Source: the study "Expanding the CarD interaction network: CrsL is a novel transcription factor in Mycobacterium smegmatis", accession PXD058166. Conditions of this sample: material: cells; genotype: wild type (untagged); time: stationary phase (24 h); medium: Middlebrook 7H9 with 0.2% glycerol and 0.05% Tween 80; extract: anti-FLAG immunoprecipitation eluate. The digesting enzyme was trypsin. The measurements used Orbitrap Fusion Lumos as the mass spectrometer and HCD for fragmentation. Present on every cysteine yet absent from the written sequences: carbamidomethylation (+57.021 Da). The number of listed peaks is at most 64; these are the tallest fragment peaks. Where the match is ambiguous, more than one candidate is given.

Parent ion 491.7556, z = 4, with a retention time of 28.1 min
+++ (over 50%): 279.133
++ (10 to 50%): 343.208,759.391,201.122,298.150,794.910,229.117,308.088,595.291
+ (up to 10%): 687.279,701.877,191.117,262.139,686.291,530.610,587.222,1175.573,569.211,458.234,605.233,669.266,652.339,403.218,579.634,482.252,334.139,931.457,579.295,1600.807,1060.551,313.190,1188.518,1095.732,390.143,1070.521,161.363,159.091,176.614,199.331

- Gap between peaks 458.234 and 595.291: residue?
  A residue mass of 137.059, that of histidine (H), matches the observed gap of 137.057.

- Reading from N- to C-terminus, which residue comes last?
  Arginine [R].

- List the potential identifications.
  VEFADVSRPGTPLHDPAR (99%)

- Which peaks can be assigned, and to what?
  a2	201.122
b2	229.117
y5(2+)	298.150
internal FAD	334.139
y3	343.208
y7(2+)	403.218
y4	458.234
y9(2+)	482.252
y16(3+)	579.295
y16(3+) iso1	579.634
y5	595.291
y12(2+)	652.339
y13(2+)	701.877
y14(2+)	759.391
y15(2+)	794.910
y10	1060.551